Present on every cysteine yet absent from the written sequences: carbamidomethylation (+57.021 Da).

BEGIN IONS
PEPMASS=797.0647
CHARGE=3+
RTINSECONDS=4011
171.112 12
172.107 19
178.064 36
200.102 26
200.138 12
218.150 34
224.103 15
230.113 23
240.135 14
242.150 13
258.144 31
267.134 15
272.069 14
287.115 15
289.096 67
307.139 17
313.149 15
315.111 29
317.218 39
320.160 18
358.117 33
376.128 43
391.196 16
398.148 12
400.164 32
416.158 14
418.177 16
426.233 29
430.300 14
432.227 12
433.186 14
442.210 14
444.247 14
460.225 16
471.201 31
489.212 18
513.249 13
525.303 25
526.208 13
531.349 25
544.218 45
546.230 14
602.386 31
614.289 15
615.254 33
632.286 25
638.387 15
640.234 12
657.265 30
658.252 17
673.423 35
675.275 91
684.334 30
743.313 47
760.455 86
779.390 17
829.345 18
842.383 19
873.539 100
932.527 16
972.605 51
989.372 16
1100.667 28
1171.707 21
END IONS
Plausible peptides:
1) CQSLGEPGCTQAQVLSAATIVAK	high, 99%
Theoretical neutral mass: 2388.1777 Da
Intensity explained: 66%
Bond coverage: 18 of 22
Protein: Talin-1 (TLN1, Q9Y490)
Position in protein: 1478-1500
Species: Homo sapiens
Order not shown by the fragments: C1-Q2, P7-G8, T10-Q11, A22-K23
Peaks accounted for:
- 218.150: y(2) +AK
- 317.218: y(3) +V
- 430.300: y(4) +I
- 531.349: y(5) +T
- 602.386: y(6) +A
- 673.423: y(7) +A
- 760.455: y(8) +S
- 873.539: y(9) +L
- 972.605: y(10) +V
- 1100.667: y(11) +Q
- 1171.707: y(12) +A
- 289.096: b(2) +CQ
- 376.128: b(3) +S
- 489.212: b(4) +L
- 546.230: b(5) +G
- 675.275: b(6) +E
- 829.345: b(8) +PG
- 989.372: b(9) +C
- 200.138: y(2)-H2O
- 272.069: b(2)-NH3
- 358.117: b(3)-H2O
- 471.201: b(4)-H2O
- 657.265: b(6)-H2O
- 658.252: b(6)-NH3
- 171.112: internal LG
- 172.107: internal QA-CO
- 200.102: internal QA
- 230.113: internal TQ
- 240.135: internal SLG-H2O
- 258.144: internal SLG
- 315.111: internal PGC
- 416.158: internal PGCT
- 544.218: internal PGCTQ
- 615.254: internal PGCTQA

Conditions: The sample was taken from Homo sapiens. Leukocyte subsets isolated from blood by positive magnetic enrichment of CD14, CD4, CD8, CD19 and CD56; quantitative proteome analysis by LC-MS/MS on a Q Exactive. Recorded for this sample: clinical group: rheumatoid arthritis; material: CD14+ monocytes; treatment: tocilizumab; time: 4 months; method: LC-MS/MS Q Exactive. Note that fragmentation was by HCD.